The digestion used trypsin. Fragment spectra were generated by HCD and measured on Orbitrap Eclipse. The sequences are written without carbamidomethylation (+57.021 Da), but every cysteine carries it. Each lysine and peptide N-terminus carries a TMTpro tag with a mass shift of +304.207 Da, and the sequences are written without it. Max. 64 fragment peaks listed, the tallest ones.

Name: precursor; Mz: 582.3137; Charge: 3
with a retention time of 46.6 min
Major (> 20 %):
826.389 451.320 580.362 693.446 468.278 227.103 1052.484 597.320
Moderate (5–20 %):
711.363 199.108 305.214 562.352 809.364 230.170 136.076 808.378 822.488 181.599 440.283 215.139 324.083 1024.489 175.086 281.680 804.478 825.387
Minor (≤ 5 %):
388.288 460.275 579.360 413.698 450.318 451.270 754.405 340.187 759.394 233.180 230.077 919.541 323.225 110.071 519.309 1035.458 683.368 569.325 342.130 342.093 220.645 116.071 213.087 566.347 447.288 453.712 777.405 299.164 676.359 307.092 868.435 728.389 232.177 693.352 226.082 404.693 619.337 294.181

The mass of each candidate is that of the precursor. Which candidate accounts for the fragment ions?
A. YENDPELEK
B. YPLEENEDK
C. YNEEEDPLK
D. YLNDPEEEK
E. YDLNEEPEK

A

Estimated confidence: confident
Labelled peaks: 826.39 [b4], 451.32 [y1], 580.36 [y2], 693.45 [y3], 468.28 [b1], 227.10 [int PE], 1052.48 [b6], 597.32 [b2], 711.36 [b3], 199.11 [int PE-CO], 305.21 [cleaved tag], 562.35 [y2-H2O], 809.36 [b4-NH3], 136.08 [imm. Y], 808.38 [b4-H2O], 822.49 [y4], 440.28 [a1], 1024.49 [a6], 281.68 [y2-H2O²⁺], 804.48 [y4-H2O], 460.28 [y5²⁺], 451.27 [y5-H2O²⁺], 340.19 [int PEL], 230.08 [int ND], 919.54 [y5], 1035.46 [b6-NH3], 683.37 [a3], 569.33 [a2], 342.13 [int DPE], 213.09 [int DP], 693.35 [b3-H2O]